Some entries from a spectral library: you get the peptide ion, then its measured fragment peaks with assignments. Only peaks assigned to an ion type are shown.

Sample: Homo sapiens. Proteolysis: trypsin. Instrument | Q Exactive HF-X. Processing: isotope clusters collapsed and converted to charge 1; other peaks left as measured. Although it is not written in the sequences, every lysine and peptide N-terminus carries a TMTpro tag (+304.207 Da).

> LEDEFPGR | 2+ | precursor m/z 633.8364
[605.305,100] y5
[476.262,68] y4
[312.167,65] y3-NH3
[329.194,52] y3
[1266.667,49] precursor
[175.119,42] y1
[791.412,37] b4
[662.369,34] b3
[720.332,23] y6
[120.081,21] immonium F
[938.481,16] b5
[418.299,14] b1
[587.294,12] y5-H2O
[158.093,12] y1-NH3
[112.087,12] immonium R-NH3
[763.418,11] a4
[459.235,9] y4-NH3
[155.082,9] internal PG
[910.487,9] a5
[849.374,9] y7
[547.343,8] b2
[215.114,8] y2-NH3
[305.215,7] cleaved tag
[390.304,7] a1
[374.120,7] internal EDE
[245.077,5] internal ED
[356.109,3] internal EDE-H2O
[703.305,3] y6-NH3
[458.252,3] y4-H2O
[157.109,3] y1-H2O
[277.119,2] internal EF
[588.278,2] y5-NH3
[232.141,2] y2
Match confidence: 99%

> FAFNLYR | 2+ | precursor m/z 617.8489
[175.119,100] y1
[120.081,56] immonium F
[784.431,51] b4
[1234.693,50] precursor
[136.076,49] immonium Y
[523.321,43] b2
[670.389,30] b3
[158.093,26] y1-NH3
[321.156,25] y2-NH3
[452.284,21] b1
[333.156,19] internal AFN
[305.214,16] cleaved tag
[338.183,14] y2
[548.284,13] y4-NH3
[783.416,11] y6
[112.088,11] immonium R-NH3
[897.515,10] b5
[451.267,9] y3
[424.289,7] a1
[712.374,7] y5
[375.203,6] internal FNL
[446.241,6] internal AFNL
[565.312,6] y4
[434.238,5] y3-NH3
Match confidence: 99%

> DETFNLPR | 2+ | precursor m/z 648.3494
[876.459,100] y7
[1295.693,80] precursor
[175.119,71] y1
[255.145,68] y2-NH3
[272.172,61] y2
[911.444,47] b5
[120.081,44] immonium F
[305.214,39] cleaved tag
[747.416,35] y6
[650.332,27] b3
[797.401,23] b4
[420.242,23] b1
[158.093,22] y1-NH3
[112.087,19] immonium R-NH3
[549.286,15] b2
[482.273,14] y4-NH3
[385.257,12] y3
[883.449,10] a5
[646.369,9] y5
[632.322,9] b3-H2O
[499.299,9] y4
[363.166,9] internal TFN
[858.449,8] y7-H2O
[368.230,7] y3-NH3
[1024.531,6] b6
[254.161,6] y2-H2O
Match confidence: 99%

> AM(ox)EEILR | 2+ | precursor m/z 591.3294
[175.119,100] y1
[717.375,46] b4-CH4SO
[530.330,32] y4
[1181.651,28] precursor
[401.287,27] y3
[830.459,27] b5-CH4SO
[271.177,18] y2-NH3
[781.374,18] b4
[376.252,16] b1
[659.372,14] y5
[158.093,13] y1-NH3
[305.214,12] cleaved tag
[588.332,12] b3-CH4SO
[348.257,11] a1
[742.411,10] y6-CH4SO
[288.203,9] y2
[112.087,8] immonium R-NH3
[894.458,8] b5
[652.331,7] b3
[523.289,7] b2
[866.458,5] a5
[459.291,5] b2-CH4SO
Match confidence: 99%